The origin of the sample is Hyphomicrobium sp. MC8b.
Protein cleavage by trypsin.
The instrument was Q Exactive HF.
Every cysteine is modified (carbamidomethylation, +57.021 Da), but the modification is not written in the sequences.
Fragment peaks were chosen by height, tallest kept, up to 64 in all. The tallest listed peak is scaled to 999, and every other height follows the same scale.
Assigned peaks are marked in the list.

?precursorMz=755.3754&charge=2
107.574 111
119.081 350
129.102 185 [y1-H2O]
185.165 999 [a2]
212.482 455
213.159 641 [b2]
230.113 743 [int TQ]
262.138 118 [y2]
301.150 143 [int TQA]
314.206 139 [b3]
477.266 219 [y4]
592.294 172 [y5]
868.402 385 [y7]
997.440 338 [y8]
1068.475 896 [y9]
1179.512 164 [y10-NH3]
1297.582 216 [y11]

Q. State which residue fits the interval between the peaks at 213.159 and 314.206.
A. The residue mass of threonine (T) is 101.048, which matches the gap of 101.047.

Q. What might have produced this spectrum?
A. LVTQAEFEDSKDK, probability 99%